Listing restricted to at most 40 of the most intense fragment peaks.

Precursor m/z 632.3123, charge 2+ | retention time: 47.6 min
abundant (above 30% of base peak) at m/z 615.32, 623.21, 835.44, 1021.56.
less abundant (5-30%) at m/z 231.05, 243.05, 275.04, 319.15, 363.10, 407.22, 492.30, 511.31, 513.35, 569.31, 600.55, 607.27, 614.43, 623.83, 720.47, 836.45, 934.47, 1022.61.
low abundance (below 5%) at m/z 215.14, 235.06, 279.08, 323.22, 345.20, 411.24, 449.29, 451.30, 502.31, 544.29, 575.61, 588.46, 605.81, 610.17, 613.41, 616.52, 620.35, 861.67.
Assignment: LESVDLDM[+15.9949]LGR (prob. 90%)
Modifications: oxidation on M8; Chemical formula: C52H90N14O20S; Intensity explained: 41%; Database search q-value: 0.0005; Precursor neutral mass: 1262.610 Da; Stretches of unproven order: L1-E2, L9-R11
Marked peaks:
243.05 → b2
345.20 → y3
411.24 → b4-H2O
492.30 → y4
502.31 → y9-H2O++
511.31 → y9++
544.29 → b5
607.27 → y5
623.21 → prec-H2O++
720.47 → y6
835.44 → y7
836.45 → y7 M+1
934.47 → y8
1021.56 → y9
1022.61 → y9 M+1

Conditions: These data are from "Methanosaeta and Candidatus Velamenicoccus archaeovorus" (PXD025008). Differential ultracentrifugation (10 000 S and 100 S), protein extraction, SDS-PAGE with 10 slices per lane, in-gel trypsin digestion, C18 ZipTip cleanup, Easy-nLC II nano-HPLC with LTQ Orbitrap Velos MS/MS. Conditions of this sample: run type: fraction series; organism: Methanosaeta and Candidatus Velamenicoccus archaeovorus (enrichment culture); material: cells; medium: methanogenic medium with limonene as carbon source; fraction: gel slice 02. The proteins underwent trypsin digestion. The measurements used LTQ Orbitrap Velos as the mass spectrometer and CID for fragmentation. Expect fragment mass errors of up to 0.5 m/z.